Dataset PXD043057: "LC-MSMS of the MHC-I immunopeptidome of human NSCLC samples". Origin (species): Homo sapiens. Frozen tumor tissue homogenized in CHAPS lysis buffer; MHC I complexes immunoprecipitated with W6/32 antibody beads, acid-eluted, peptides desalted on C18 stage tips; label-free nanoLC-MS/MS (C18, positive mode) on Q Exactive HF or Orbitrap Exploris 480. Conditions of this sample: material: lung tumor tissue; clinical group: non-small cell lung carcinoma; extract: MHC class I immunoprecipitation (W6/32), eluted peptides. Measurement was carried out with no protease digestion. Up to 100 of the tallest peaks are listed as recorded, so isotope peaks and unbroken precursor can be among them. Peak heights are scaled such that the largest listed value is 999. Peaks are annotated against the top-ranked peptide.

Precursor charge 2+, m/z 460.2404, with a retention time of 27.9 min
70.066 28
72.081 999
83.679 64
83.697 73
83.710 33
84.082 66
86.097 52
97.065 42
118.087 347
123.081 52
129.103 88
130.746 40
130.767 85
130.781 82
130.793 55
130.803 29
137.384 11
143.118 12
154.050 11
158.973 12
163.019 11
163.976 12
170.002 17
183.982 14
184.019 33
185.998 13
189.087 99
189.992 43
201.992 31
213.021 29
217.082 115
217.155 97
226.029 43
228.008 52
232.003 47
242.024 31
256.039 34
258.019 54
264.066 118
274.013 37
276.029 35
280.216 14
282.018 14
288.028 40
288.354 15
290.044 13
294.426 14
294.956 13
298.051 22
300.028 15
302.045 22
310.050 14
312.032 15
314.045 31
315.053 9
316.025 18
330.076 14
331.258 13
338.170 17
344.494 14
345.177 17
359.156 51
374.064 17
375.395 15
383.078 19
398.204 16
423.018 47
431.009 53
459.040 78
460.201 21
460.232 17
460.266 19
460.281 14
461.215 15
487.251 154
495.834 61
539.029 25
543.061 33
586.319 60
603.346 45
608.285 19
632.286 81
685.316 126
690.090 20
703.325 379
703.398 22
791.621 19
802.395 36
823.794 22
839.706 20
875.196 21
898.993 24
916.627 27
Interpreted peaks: immonium V = 72.081, immonium K-NH3 = 84.082, y1 = 118.087, a2 = 189.087, b2 = 217.082, y2 = 217.155, b3 = 345.177, int(DTAA) = 359.156, b6 = 632.286, b7-H2O = 685.316, b7 = 703.325, y7 = 703.398, b8 = 802.395
Likeliest peptide: SEKDTAAVV
Reliability: firm, 98%
PTMs: none | Molecular formula: C38H66N10O16 | Explained intensity: 48% | Bond coverage: 5 of 8 | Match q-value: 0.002 | Protein: Rab11 family-interacting protein 1 (RAB11FIP1, Q6WKZ4) | Protein's organism: Homo sapiens | Residues the ladder does not order: S1-E2, D4-A6